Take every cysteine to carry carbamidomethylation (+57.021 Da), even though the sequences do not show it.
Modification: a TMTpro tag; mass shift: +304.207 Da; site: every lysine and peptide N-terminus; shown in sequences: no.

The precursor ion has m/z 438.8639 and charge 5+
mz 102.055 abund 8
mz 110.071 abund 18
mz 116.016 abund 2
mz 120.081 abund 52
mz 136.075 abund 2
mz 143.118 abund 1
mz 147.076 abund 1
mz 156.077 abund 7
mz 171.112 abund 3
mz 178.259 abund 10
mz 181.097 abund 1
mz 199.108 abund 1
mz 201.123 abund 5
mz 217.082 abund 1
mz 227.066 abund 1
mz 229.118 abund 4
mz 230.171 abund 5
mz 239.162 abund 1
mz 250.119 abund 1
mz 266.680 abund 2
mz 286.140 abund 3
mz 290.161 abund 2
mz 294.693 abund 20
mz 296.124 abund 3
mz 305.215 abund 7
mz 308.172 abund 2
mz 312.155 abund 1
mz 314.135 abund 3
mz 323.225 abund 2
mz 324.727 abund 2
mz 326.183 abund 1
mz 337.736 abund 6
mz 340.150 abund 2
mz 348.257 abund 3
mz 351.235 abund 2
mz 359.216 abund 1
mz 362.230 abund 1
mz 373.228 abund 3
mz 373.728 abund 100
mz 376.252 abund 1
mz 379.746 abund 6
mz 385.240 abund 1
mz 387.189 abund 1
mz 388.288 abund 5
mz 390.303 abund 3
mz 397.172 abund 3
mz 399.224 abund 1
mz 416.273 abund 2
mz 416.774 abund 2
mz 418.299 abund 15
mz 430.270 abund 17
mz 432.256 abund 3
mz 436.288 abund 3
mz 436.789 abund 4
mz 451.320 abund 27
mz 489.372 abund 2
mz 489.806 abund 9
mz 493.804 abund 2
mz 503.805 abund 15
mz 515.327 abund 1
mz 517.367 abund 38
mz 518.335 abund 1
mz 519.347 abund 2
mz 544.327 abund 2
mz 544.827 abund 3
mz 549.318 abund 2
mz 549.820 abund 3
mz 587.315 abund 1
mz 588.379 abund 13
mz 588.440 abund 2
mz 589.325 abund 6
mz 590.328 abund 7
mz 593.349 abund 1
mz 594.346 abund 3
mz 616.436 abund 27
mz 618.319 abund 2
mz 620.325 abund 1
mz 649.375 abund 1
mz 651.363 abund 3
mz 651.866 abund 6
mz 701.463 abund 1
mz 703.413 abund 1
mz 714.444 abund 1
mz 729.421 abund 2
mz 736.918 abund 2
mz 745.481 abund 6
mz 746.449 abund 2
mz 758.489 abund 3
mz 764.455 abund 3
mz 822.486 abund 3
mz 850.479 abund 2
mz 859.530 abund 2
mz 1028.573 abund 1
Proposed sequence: ARVDLFPTDIGLHK
Reliability: 0.99
Modified residues: only the fixed ones
Precursor error: +0.6 ppm
Taxon: Mus musculus
Order taken from the database: V3-D4
Assignments: 451.320 [y1], 588.379 [y2], 294.693 [y2 2+], 701.463 [y3], 351.235 [y3 2+], 758.489 [y4], 379.746 [y4 2+], 436.288 [y5 2+], 493.804 [y6 2+], 544.327 [y7 2+], 376.252 [b1], 266.680 [b2 2+], 746.449 [b4], 373.728 [b4 2+], 859.530 [b5], 430.270 [b5 2+], 503.805 [b6 2+], 515.327 [b2-NH3], 729.421 [b4-NH3], 594.346 [b8-NH3 2+], 651.363 [b9-H2O 2+], 348.257 [a1], 143.118 [IG-CO internal], 171.112 [IG internal], 181.097 [PT-H2O internal], 199.108 [PT internal], 201.123 [DL-CO internal], 217.082 [TD internal], 229.118 [DL internal], 286.140 [DIG internal], 296.124 [PTD-H2O internal], 308.172 [GLH internal], 314.135 [PTD internal], 387.189 [TDIG internal], 399.224 [DIGL internal], 110.071 [imm. H], 120.081 [imm. F], 305.215 [whole tag], 436.789 [y5 2+ isotope]

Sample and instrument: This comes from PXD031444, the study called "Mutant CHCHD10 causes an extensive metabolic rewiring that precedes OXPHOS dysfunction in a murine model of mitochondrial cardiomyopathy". Material from Mus musculus was analysed. The sample: material: heart. Enzyme used for proteolysis: trypsin. Spectra were acquired by HCD fragmentation; the instrument was Orbitrap Fusion Lumos.